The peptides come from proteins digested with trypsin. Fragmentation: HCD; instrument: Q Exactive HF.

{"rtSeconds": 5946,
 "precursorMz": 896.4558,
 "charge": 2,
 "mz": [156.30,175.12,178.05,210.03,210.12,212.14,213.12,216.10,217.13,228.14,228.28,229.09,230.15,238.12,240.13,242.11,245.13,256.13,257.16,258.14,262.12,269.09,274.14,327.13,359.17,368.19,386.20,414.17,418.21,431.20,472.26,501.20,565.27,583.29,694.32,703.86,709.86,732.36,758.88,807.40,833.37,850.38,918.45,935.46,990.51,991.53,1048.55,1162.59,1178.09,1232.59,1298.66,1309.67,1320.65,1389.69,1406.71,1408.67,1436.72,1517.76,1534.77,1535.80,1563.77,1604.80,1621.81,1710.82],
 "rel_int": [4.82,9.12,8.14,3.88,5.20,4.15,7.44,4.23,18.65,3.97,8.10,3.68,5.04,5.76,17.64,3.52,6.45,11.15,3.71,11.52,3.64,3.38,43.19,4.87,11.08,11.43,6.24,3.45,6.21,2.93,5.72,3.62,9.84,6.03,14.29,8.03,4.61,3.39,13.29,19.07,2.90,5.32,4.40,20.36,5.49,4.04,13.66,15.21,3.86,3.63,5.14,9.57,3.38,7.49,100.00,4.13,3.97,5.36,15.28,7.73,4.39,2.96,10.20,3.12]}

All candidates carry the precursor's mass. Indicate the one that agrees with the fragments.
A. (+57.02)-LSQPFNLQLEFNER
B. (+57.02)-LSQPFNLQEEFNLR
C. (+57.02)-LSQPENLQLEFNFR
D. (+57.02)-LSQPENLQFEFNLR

It's A: (+57.02)-LSQPFNLQLEFNER.

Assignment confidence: 0.85
Fragment annotation: 175.12 = y1 | 216.10 = internal SQ | 217.13 = internal PF-CO | 228.14 = internal NL | 230.15 = a2 | 240.13 = b2-H2O | 245.13 = internal PF | 258.14 = b2 | 359.17 = internal PFN | 368.19 = b3-H2O | 386.20 = b3 | 418.21 = y3 | 472.26 = internal PFNL | 565.27 = y4 | 694.32 = y5 | 703.86 = y11++ | 758.88 = y12-H2O++ | 807.40 = y6 | 935.46 = y7 | 1048.55 = y8 | 1162.59 = y9 | 1309.67 = y10 | 1389.69 = y11-NH3 | 1406.71 = y11 | 1517.76 = y12-NH3 | 1534.77 = y12 | 1621.81 = y13